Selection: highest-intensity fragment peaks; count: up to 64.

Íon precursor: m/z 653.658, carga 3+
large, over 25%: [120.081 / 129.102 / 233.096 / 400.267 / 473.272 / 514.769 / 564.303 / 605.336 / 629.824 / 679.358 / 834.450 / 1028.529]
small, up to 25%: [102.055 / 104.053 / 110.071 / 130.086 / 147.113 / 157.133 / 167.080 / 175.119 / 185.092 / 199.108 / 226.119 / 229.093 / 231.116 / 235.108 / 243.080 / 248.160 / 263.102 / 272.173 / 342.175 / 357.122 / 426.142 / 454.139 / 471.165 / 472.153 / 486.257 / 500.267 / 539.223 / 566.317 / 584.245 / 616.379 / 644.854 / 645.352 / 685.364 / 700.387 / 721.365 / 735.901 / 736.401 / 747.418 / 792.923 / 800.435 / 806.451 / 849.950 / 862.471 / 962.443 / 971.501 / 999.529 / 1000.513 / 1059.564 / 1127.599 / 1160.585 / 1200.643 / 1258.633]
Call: EMNNIVMVGHSMGGLITR
Match confidence: 0.99
PTMs: none
Chemical formula: C81H139N25O25S3
Calculated monoisotopic mass: 1957.9536 Da
Matched intensity: 53%
Bonds covered: 12 of 17
Interpreted peaks:
102.055 → a1
104.053 → imm M
110.071 → imm H
175.119 → y1
229.093 → int(NN)
231.116 → int(VM)
233.096 → a2
243.080 → b2-H2O
342.175 → int(NNI)
357.122 → b3-H2O
471.165 → b4-H2O
472.153 → b4-NH3
486.257 → y9²⁺
514.769 → y10²⁺
564.303 → y11²⁺
584.245 → b5-H2O
616.379 → y6
629.824 → y12²⁺
679.358 → y13²⁺
735.901 → y14²⁺
736.401 → y14²⁺ 13C
747.418 → y7
792.923 → y15²⁺
834.450 → y8
849.950 → y16²⁺
971.501 → y9
1028.529 → y10
1127.599 → y11
1258.633 → y12

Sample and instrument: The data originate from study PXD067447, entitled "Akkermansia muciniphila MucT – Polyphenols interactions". Sampled organism(s): Akkermansia muciniphila ATCC BAA-835. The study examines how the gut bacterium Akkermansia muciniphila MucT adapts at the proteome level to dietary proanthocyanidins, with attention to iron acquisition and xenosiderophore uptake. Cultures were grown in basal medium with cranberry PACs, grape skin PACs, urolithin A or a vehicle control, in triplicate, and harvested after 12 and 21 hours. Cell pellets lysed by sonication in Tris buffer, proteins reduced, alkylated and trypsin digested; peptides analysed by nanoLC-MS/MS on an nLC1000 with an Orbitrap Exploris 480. Sample details: strain: MucT (ATCC BAA-835); material: cells; medium: basal medium; treatment: vehicle control; time: 12 h. Enzymatic digestion was performed using trypsin. Instrument: Orbitrap Exploris 480, HCD.